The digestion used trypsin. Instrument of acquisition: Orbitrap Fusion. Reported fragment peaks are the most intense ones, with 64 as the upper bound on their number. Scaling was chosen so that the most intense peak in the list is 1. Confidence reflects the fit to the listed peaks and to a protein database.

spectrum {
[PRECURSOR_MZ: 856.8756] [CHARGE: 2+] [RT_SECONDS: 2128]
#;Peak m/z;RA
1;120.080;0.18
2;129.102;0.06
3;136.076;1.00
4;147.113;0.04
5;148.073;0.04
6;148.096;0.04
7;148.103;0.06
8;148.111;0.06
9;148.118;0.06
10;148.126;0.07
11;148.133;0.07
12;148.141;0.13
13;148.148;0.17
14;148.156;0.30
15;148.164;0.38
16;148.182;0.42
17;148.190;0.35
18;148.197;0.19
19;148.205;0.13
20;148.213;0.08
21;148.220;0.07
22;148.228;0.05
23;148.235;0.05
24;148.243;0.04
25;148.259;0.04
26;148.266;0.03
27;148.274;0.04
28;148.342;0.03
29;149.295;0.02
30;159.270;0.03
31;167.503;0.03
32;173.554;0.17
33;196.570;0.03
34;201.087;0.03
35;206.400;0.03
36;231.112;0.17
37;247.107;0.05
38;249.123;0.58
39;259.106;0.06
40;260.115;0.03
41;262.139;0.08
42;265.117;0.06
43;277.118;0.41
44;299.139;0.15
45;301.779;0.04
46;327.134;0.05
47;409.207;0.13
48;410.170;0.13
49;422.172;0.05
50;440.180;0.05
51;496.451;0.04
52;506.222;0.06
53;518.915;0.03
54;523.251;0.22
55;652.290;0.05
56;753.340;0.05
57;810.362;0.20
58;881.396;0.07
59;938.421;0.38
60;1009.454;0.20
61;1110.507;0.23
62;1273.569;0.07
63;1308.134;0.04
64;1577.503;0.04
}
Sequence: EFYYTAGAGTENFDK (very high)
Monoisotopic mass: 1711.7366 Da; Matched intensity: 55%; Bond coverage: 13 of 14; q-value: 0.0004; Precursor neutral mass: 1711.737 Da
Assignments:
120.08,immonium F
129.10,y_1-H2O
136.08,immonium Y
147.11,y_1
247.11,int. YT-H2O
249.12,a_2
259.11,b_2-H2O
262.14,y_2
265.12,int. YT
277.12,b_2
299.14,int. YY-CO
327.13,int. YY
409.21,y_3
422.17,b_3-H2O
440.18,b_3
506.22,y_4-NH3
523.25,y_4
652.29,y_5
753.34,y_6
810.36,y_7
881.40,y_8
938.42,y_9
1009.45,y_10
1110.51,y_11
1273.57,y_12